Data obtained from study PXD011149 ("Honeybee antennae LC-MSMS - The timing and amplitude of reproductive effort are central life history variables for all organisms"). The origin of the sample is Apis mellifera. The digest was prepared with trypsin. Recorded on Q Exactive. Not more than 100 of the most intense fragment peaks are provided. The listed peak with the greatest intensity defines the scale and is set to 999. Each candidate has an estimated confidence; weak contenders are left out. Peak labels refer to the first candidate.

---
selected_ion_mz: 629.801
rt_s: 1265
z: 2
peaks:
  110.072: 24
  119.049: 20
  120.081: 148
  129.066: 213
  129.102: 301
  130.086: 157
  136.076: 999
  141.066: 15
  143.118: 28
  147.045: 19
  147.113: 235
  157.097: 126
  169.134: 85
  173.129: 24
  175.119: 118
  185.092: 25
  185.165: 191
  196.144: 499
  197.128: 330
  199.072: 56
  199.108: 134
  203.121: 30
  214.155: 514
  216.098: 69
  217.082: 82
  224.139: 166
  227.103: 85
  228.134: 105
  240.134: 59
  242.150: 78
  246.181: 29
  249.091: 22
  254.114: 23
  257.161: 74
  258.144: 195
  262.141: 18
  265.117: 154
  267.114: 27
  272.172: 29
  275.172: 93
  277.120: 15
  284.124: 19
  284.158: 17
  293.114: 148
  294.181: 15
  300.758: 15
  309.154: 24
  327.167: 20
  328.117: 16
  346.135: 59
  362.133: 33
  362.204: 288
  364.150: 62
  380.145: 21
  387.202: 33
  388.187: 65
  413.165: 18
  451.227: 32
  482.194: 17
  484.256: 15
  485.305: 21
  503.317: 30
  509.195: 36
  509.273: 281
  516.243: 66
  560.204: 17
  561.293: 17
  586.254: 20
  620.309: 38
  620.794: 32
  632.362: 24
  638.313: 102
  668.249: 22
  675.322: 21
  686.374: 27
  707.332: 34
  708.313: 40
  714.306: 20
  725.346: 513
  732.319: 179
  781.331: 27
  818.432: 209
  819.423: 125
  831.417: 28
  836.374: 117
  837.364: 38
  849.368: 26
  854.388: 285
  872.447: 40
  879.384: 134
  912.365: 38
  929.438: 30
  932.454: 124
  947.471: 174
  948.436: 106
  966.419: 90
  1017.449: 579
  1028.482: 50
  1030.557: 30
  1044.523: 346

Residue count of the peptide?
10 amino acid residues.

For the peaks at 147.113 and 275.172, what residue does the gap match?
It works out to 128.059, which fits glutamine (Q) (residue mass 128.059).

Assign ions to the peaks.
y1: 147.113
y2: 275.172
y3: 362.204
y4: 509.273
y5: 638.313
y6: 725.346
y7: 854.388
y8: 1017.449
b2: 242.150
y1-18: 129.102
y1-17: 130.086
y2-18: 257.161
y2-17: 258.144
y5-18: 620.309
y6-18: 707.332
y6-17: 708.313
y7-18: 836.374
y7-17: 837.364
b2-18: 224.139
b3-18: 387.202
b3-17: 388.187
b4-18: 516.243
b6-18: 732.319
b7-18: 879.384
b8-18: 966.419
a2: 214.155
parent-18(2+): 620.794
internal ES-18: 199.072
internal SQ: 216.098
internal ES: 217.082
internal YE-28: 265.117
internal EF: 277.120
internal YE: 293.114
internal YES-18: 362.133
internal SEF: 364.150
internal YES: 380.145
imm(F): 120.081
imm(Y): 136.076

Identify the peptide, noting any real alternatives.
QIYESEFSQK - high, 99%